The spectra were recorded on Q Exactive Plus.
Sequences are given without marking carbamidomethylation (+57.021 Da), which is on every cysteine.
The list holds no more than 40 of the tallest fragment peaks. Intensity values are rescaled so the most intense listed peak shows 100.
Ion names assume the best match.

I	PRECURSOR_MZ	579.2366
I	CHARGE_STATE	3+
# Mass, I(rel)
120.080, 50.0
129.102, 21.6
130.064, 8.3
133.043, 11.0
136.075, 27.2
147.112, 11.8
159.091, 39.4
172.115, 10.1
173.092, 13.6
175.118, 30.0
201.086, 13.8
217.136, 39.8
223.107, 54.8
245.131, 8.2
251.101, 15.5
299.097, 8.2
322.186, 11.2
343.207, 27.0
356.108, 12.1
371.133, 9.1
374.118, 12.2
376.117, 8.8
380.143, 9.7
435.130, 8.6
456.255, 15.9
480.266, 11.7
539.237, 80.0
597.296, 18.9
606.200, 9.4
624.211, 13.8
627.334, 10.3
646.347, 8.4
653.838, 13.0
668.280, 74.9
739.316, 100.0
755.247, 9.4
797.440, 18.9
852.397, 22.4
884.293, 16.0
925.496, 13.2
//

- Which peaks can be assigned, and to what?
  - immonium F, 120.080
- immonium C(cam), 133.043
- immonium Y, 136.075
- internal AE-CO, 173.092
- y1, 175.118
- internal AE, 201.086
- a2, 223.107
- b2, 251.101
- y2, 322.186
- internal EED-H2O, 356.108
- internal EED, 374.118
- internal EDM, 376.117
- b3, 380.143
- y4, 539.237
- b5-H2O, 606.200
- b5, 624.211
- y5, 668.280
- y6, 739.316
- b6, 755.247
- y7, 852.397
- b7, 884.293

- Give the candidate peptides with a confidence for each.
  SYEEDMEIAEGCFR
Assignment confidence: 0.99
Could also be: none